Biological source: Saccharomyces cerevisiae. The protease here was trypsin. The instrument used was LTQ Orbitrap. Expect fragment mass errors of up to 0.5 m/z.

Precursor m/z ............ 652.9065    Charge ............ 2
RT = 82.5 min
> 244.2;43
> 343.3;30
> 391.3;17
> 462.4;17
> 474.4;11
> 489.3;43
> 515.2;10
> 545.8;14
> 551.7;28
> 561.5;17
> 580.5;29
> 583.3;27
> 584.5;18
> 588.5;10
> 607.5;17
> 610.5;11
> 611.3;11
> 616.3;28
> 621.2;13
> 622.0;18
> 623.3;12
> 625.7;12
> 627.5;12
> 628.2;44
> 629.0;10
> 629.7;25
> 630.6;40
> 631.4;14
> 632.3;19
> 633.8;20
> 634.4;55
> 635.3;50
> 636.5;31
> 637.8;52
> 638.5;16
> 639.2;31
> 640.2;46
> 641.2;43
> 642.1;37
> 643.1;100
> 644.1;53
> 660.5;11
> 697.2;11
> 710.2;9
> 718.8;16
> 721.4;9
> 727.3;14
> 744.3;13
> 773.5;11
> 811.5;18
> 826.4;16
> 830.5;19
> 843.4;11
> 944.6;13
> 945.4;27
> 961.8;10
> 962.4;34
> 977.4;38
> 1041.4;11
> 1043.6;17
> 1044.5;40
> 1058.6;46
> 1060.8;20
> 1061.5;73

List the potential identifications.
VFNNGIVVLVPK[Label:13C(6)] [almost certain, 99%]

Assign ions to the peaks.
343.3: b3-18, 462.4: y4, 515.2: b5-17, 561.5: y5, 627.5: b6-18, 660.5: y6, 727.3: b7-17, 744.3: b7, 773.5: y7, 826.4: b8-17, 830.5: y8, 843.4: b8, 944.6: y9, 1058.6: y10

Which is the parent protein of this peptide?
Exosome complex exonuclease DIS3 (DIS3, Q08162), residues 921 to 932.

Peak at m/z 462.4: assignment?
The m/z 462.4 peak is y4, meaning the last 4 residues (LVPK), charge 1+.